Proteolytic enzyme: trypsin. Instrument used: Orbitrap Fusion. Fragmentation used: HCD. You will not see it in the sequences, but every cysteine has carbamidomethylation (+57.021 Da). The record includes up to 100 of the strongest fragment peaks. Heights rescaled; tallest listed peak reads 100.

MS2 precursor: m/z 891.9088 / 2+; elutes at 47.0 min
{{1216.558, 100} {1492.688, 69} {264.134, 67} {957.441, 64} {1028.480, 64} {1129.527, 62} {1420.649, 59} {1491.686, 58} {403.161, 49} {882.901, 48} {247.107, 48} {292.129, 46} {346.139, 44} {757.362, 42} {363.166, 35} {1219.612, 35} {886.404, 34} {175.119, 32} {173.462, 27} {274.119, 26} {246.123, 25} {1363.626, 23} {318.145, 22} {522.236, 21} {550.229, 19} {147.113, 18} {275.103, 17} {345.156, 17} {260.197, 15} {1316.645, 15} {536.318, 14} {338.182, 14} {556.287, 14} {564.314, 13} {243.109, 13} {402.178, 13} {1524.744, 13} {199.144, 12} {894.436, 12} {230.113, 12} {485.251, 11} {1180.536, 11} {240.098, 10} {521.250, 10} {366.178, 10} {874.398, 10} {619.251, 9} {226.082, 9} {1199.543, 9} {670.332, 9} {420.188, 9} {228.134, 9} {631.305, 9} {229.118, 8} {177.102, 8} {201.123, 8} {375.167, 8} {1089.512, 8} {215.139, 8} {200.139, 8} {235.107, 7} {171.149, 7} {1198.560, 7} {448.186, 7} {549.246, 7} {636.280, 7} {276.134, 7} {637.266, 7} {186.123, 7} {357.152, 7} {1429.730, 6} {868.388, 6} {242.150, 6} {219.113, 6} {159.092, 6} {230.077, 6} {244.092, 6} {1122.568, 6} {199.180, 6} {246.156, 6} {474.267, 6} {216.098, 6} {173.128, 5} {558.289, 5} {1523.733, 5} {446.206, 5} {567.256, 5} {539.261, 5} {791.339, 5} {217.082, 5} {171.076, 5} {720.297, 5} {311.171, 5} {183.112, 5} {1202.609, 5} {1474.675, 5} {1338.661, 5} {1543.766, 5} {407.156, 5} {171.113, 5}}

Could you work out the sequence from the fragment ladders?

The precursor at m/z 891.9088, charge 2+, has a neutral mass of 1781.803 Da.

y series from the C-terminal end, starting value H2O + H+ (19.018):
y1 175.119: +156.101 = R
y2 338.182: +163.063 = Y
y3 485.251: +147.069 = F
y4 556.287: +71.036 = A
y5 670.332: +114.045 = N
y6 757.362: +87.030 = S
y7 886.404: +129.042 = E
y8 957.441: +71.037 = A
y9 1028.480: +71.039 = A
y10 1129.527: +101.047 = T
y11 1216.558: +87.031 = S
y12 1363.626: +147.068 = F
y13 1420.649: +57.023 = G
y14 1491.686: +71.037 = A
The whole peptide (MH+) lies 291.12 above the last y ion, matching a gap (could be Q + Y, in either order)

b fragments, read from the N-terminus, starting with one proton (1.007):
b2 292.129: +291.122 = a gap (could be Q + Y, in either order)
b3 363.166: +71.037 = A
b4 420.188: +57.022 = G
b5 567.256: +147.068 = F

Sequence with mass gaps: <gap 291.122>AGFSTAAESNAFYR.

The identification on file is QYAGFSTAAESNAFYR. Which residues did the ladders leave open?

Gap 291.122 -> QY (291.122)
The whole peptide comes to 1781.801 Da, against 1781.803 measured.

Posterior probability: 99%
Matched peaks: 175.12 y1 +R, 338.18 y2 +Y, 485.25 y3 +F, 556.29 y4 +A, 670.33 y5 +N, 757.36 y6 +S, 886.40 y7 +E, 957.44 y8 +A, 1028.48 y9 +A, 1129.53 y10 +T, 1216.56 y11 +S, 1363.63 y12 +F, 1420.65 y13 +G, 1491.69 y14 +A, 292.13 b2 +QY, 363.17 b3 +A, 420.19 b4 +G, 567.26 b5 +F, 539.26 y4-NH3, 868.39 y7-H2O, 1199.54 y11-NH3, 274.12 b2-H2O, 275.10 b2-NH3, 345.16 b3-H2O, 346.14 b3-NH3, 402.18 b4-H2O, 403.16 b4-NH3, 549.25 b5-H2O, 550.23 b5-NH3, 636.28 b6-H2O, 637.27 b6-NH3, 264.13 a2, 882.90 prec-H2O^2, 217.08 int. ES, 219.11 int. AF, 235.11 int. YA, 276.13 int. AGF, 1492.69 y14 iso1